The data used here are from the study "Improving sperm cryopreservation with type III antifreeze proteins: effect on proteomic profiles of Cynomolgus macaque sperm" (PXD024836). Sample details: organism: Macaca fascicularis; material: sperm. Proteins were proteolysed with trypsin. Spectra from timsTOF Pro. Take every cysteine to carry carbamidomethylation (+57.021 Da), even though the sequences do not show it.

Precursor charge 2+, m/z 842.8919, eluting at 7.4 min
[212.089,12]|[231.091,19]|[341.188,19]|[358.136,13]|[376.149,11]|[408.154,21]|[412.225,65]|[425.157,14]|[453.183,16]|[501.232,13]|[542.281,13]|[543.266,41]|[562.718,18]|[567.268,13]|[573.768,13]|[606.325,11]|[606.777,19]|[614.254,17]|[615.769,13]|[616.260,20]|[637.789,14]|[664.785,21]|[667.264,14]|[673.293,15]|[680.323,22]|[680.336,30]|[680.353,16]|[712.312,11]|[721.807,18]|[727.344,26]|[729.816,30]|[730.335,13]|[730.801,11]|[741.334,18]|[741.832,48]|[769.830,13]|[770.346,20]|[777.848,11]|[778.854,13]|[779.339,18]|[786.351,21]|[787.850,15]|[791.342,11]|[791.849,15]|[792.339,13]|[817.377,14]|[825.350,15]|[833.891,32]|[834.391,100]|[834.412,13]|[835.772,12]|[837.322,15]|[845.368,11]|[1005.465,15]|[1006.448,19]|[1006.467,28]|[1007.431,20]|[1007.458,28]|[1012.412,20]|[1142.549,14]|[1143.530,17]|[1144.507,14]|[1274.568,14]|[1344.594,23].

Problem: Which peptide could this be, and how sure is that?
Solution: LLNNSHYYHMAHGK
Reliability: 0.99

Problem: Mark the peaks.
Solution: [(341.19, "y3"), (412.23, "y4"), (543.27, "y5"), (680.34, "y6"), (1006.45, "y8"), (1143.53, "y9"), (615.77, "y10^2+"), (729.82, "y12^2+"), (786.35, "y13^2+"), (542.28, "b5"), (1005.47, "b8"), (1142.55, "b9"), (1344.59, "b11"), (741.33, "b12^2+"), (769.83, "b13^2+"), (606.78, "y10-H2O^2+"), (777.85, "y13-NH3^2+"), (833.89, "p-H2O^2+"), (834.39, "p-NH3^2+"), (453.18, "NNSH internal")]

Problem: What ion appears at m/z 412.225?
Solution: The identity of the m/z 412.225 peak is y4: the last 4 residues (AHGK), charge 1+.

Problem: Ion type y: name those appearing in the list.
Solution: y3, y4, y5, y6, y8, y9, y10, y12 and y13.